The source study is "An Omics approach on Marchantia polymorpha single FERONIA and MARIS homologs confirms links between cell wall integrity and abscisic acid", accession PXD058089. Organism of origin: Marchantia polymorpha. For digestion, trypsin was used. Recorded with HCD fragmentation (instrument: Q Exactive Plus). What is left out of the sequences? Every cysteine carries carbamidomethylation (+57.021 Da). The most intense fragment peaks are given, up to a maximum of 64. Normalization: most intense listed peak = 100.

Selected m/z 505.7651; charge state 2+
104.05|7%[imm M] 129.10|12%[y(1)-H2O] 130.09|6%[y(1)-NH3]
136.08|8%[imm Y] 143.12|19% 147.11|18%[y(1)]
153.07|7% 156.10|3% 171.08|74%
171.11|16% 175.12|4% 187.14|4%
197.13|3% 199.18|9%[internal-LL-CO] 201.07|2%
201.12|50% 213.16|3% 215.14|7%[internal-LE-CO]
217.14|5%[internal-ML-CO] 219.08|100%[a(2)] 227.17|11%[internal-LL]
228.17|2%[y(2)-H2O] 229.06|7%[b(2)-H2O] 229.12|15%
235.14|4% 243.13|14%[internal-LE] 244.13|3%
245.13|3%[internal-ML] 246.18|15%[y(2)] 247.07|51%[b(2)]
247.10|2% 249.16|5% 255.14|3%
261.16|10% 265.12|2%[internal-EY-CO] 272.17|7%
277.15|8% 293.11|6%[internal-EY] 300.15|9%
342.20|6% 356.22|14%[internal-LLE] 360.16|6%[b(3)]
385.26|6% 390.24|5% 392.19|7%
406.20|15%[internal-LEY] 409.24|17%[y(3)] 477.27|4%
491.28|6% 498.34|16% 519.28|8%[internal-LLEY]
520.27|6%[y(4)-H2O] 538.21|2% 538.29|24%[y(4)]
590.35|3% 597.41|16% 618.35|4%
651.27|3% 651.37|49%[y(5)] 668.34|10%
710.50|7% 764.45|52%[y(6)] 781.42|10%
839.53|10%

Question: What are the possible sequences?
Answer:
#1 DMLLEYVK (99%)
Further peaks fit a co-eluting peptide: AVELVIIPR [z=2] - b(2) 171.11, y(1) 175.12, y(2) 272.17, b(3) 300.15, y(3) 385.26, y(4) 498.34, y(5) 597.41, y(6) 710.50, y(7) 839.53